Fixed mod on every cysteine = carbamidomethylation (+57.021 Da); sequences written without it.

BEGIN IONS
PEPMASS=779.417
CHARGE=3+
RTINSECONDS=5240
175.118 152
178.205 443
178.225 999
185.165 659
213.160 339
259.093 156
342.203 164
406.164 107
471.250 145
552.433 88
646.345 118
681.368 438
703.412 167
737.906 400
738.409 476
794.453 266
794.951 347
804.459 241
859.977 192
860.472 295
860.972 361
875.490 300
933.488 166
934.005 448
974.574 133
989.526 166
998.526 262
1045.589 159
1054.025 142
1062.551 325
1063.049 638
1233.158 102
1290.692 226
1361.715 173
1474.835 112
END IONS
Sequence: LVEEFMLLANMAVAHK[GG]IHR
Conf.: 0.99
Could also be: -
PTMs: a diglycine remnant of ubiquitin on K16
Molecular formula: C104H170N30O27S2
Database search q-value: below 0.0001
Protein's organism: Homo sapiens
Assigned peaks: y1 = 175.118, a2 = 185.165, b2 = 213.160, internal EE = 259.093, b3 = 342.203, internal EEF = 406.164, b4 = 471.250, y11^2+ = 681.368, y12^2+ = 737.906, y12^2+ isotope = 738.409, y13^2+ = 794.453, y13^2+ isotope = 794.951, y5 = 804.459, y14^2+ = 859.977, y14^2+ isotope = 860.472, y14^2+ 2nd isotope = 860.972, y6 = 875.490, y15^2+ = 933.488, y7 = 974.574, y16-NH3^2+ = 989.526, y8 = 1045.589, y17-NH3^2+ = 1054.025, y17^2+ = 1062.551, y17^2+ isotope = 1063.049, y10 = 1290.692, y11 = 1361.715, y12 = 1474.835

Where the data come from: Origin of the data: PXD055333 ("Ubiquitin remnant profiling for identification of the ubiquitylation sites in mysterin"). The sample analysed here came from Homo sapiens. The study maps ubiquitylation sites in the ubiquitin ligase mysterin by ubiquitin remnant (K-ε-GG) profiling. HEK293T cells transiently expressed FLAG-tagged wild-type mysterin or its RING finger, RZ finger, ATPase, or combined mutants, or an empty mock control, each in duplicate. The sample: strain: HEK293T; material: cells; genotype: mysterin wild type overexpression; extract: K-ε-GG ubiquitin remnant peptide enrichment. Proteolysis was carried out with trypsin. Fragmentation was carried out by HCD, with Orbitrap Fusion Lumos as the instrument.